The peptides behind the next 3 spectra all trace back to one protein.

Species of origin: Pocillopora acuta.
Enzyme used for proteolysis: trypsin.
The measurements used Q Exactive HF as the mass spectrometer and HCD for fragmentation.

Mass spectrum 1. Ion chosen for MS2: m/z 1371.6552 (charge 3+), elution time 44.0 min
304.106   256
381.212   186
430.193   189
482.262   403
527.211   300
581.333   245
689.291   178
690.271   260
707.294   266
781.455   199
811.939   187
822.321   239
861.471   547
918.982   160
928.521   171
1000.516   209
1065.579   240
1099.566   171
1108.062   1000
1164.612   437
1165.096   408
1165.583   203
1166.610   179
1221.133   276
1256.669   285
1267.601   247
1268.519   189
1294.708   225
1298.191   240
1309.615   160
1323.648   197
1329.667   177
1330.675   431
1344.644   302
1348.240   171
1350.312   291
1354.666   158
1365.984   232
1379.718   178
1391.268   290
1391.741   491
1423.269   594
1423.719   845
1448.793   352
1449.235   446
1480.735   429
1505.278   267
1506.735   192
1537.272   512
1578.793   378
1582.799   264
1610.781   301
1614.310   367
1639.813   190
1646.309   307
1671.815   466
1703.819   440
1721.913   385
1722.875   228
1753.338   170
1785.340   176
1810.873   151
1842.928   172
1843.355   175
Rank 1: SVGADNYDAM[+15.9949]LDSVM[+15.9949]ALISQYDVGRDKTHFSIVTYAK, very high
Ions assigned:
y3: 381.212
b5: 430.193
y4: 482.262
b6-NH3: 527.211
y5: 581.333
b7-H2O: 689.291
b7-NH3: 690.271
b7: 707.294
y7: 781.455
y14++: 811.939
b8: 822.321
y15++: 861.471
y16++: 918.982
y8: 928.521
y17++: 1000.516
y9: 1065.579
y19-NH3++: 1099.566
y19++: 1108.062
y20++: 1164.612
y10: 1166.610
y21++: 1221.133
y22++: 1256.669
b12: 1268.519
y11: 1294.708
y35+++: 1309.615
p-NH3+++: 1365.984
y24++: 1379.718
y12-H2O: 1391.741
y26++: 1480.735
y27-CH4SO++: 1505.278
y27++: 1537.272
y28++: 1610.781
y29++: 1646.309
y30++: 1703.819
y15: 1721.913
y31++: 1785.340

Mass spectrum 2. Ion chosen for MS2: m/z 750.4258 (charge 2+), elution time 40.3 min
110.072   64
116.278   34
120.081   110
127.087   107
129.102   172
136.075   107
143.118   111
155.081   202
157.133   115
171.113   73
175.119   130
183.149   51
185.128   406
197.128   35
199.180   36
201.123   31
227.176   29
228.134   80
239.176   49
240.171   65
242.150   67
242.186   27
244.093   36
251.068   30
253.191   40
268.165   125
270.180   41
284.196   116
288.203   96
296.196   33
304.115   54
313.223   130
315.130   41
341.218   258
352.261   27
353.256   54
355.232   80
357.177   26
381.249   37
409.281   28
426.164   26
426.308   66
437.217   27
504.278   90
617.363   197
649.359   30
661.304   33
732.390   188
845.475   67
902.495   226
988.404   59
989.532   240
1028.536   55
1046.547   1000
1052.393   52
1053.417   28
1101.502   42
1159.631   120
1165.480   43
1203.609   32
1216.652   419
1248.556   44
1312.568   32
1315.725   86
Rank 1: IAVGIGSGIDISELR, very high
Ions assigned:
internal-AV-CO: 143.118
a2: 157.133
internal-AV: 171.113
y1: 175.119
b2: 185.128
internal-IS: 201.123
internal-AVG: 228.134
internal-VGI: 270.180
b3: 284.196
y2: 288.203
a4: 313.223
b4: 341.218
y4: 504.278
y5: 617.363
y13-H2O++: 649.359
y6: 732.390
y7: 845.475
y8: 902.495
y9: 989.532
y10-H2O: 1028.536
y10: 1046.547
y11: 1159.631
y12: 1216.652
y13: 1315.725
Probable co-eluting peptide: GPILLQDAQFLDEM[+15.9949]SHFDR/3 at m/z 750.03, with b2 155.081, b3 268.165, b4 381.249, y3 437.217, y5 661.304, y10 1312.568

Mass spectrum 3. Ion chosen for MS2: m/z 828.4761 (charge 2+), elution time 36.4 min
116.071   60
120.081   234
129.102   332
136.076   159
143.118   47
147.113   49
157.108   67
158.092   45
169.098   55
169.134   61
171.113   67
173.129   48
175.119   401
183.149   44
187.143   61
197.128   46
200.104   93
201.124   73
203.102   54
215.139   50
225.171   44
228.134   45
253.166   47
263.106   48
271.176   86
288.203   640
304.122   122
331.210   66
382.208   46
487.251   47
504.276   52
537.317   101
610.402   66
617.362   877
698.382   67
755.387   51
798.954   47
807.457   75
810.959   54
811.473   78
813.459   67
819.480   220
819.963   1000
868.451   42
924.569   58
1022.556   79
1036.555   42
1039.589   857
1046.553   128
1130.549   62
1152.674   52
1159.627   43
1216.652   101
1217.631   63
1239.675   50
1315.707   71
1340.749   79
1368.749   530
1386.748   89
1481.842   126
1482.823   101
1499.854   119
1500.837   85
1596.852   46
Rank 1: RIAVGIGSGIDISELR, very high
Ions assigned:
internal-AV-CO: 143.118
y1-H2O: 157.108
y1-NH3: 158.092
internal-AV: 171.113
internal-IS-CO: 173.129
y1: 175.119
internal-IS: 201.124
internal-AVG: 228.134
b2-NH3: 253.166
y2-NH3: 271.176
y2: 288.203
y4-NH3: 487.251
y4: 504.276
b6: 610.402
y5: 617.362
b9: 811.473
p-H2O++: 819.480
p-NH3++: 819.963
b10: 924.569
b11-NH3: 1022.556
b11: 1039.589
y10: 1046.553
b12: 1152.674
y11: 1159.627
y12: 1216.652
y13: 1315.707
a14: 1340.749
b14: 1368.749
y14: 1386.748
b15: 1481.842
y15-NH3: 1482.823
y15: 1499.854

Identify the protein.
VWFA domain-containing protein (PMEA_00009234, A0AAU9WQ06, Pocillopora meandrina).

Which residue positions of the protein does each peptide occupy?
SVGADNYDAMLDSVMALISQYDVGRDKTHFSIVTYAK (32-68), RIAVGIGSGIDISELR (763-778), IAVGIGSGIDISELR (764-778).

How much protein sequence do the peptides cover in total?
Residue count: 53 covered of 1151 total (5%).